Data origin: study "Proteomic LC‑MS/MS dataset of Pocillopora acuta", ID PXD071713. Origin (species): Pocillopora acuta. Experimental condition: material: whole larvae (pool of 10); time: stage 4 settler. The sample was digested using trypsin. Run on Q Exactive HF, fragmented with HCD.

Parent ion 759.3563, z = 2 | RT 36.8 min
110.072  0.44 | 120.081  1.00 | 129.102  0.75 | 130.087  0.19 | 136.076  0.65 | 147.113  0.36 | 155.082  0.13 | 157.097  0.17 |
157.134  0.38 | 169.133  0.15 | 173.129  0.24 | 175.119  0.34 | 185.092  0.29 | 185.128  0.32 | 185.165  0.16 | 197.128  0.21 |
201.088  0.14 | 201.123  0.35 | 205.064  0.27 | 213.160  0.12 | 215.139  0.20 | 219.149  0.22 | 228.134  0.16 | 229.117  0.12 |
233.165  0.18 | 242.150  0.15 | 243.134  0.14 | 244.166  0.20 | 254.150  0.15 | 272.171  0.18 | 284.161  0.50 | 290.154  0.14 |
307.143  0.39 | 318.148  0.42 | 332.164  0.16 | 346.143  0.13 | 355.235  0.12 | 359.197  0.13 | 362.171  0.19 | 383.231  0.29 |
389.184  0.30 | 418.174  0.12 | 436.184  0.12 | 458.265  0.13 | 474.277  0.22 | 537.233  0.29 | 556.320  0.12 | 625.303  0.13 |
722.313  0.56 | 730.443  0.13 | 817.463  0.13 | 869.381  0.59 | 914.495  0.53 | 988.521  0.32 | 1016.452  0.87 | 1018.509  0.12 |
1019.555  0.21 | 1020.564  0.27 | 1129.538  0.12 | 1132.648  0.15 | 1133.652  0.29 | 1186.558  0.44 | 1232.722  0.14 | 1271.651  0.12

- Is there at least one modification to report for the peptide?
  Yes, modified as follows: oxidation on M3 and carbamidomethylation on C12.

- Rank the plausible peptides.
  ALM(ox)GLFFGQTEC(cam)K [90%]

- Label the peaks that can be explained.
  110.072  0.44 [?] | 120.081  1.00 [Imm-F] | 129.102  0.75 [y1-H2O] | 130.087  0.19 [y1-NH3] | 136.076  0.65 [?] | 147.113  0.36 [y1] | 155.082  0.13 [?] | 157.097  0.17 [?] |
157.134  0.38 [a2] | 169.133  0.15 [?] | 173.129  0.24 [?] | 175.119  0.34 [?] | 185.092  0.29 [?] | 185.128  0.32 [b2] | 185.165  0.16 [?] | 197.128  0.21 [?] |
201.088  0.14 [?] | 201.123  0.35 [?] | 205.064  0.27 [?] | 213.160  0.12 [?] | 215.139  0.20 [?] | 219.149  0.22 [?] | 228.134  0.16 [?] | 229.117  0.12 [?] |
233.165  0.18 [?] | 242.150  0.15 [?] | 243.134  0.14 [?] | 244.166  0.20 [?] | 254.150  0.15 [?] | 272.171  0.18 [?] | 284.161  0.50 [?] | 290.154  0.14 [?] |
307.143  0.39 [y2] | 318.148  0.42 [internal LM(ox)G] | 332.164  0.16 [b3] | 346.143  0.13 [?] | 355.235  0.12 [?] | 359.197  0.13 [?] | 362.171  0.19 [?] | 383.231  0.29 [?] |
389.184  0.30 [b4] | 418.174  0.12 [y3-H2O] | 436.184  0.12 [y3] | 458.265  0.13 [?] | 474.277  0.22 [?] | 537.233  0.29 [y4] | 556.320  0.12 [?] | 625.303  0.13 [?] |
722.313  0.56 [y6] | 730.443  0.13 [?] | 817.463  0.13 [?] | 869.381  0.59 [y7] | 914.495  0.53 [?] | 988.521  0.32 [?] | 1016.452  0.87 [y8] | 1018.509  0.12 [?] |
1019.555  0.21 [?] | 1020.564  0.27 [?] | 1129.538  0.12 [y9] | 1132.648  0.15 [?] | 1133.652  0.29 [?] | 1186.558  0.44 [y10] | 1232.722  0.14 [?] | 1271.651  0.12 [?]